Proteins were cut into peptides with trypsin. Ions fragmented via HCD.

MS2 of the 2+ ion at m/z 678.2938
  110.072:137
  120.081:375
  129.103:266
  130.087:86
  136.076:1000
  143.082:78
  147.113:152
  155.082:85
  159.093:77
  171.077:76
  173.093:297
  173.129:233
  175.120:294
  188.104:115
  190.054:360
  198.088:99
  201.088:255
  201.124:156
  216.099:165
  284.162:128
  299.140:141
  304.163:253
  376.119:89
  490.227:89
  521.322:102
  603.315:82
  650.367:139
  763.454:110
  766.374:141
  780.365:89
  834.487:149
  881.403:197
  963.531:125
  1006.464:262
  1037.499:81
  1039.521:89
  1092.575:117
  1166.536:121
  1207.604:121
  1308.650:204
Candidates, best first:
1. [+42.0106]-M[+15.9949]EGVDYLADER	99%
Modified residues: acetylation on the N-terminus and oxidation on M1; Formula: C56H86N14O23S; Explained intensity: 38%; Bond coverage: 9 of 10; Precursor neutral mass: 1354.573 Da; Order not shown by the fragments: A8-D9
Peak assignments: 136.076 -> imm Y | 190.054 -> b(1) | 175.120 -> y(1) | 304.163 -> y(2) | 881.403 -> y(7) | 766.374 -> y(6) | 1166.536 -> y(10) | 376.119 -> b(3) | 490.227 -> y(4) | 603.315 -> y(5) | 1037.499 -> y(9)
Apparently also in the isolation window: AEYYSITDEEALEAFKR, charge 3, m/z 678.99; its peaks: 201.088 -> b(2) | 521.322 -> y(4) | 650.367 -> y(5) | 763.454 -> y(6) | 834.487 -> y(7) | 963.531 -> y(8) | 1092.575 -> y(9) | 1207.604 -> y(10) | 1308.650 -> y(11)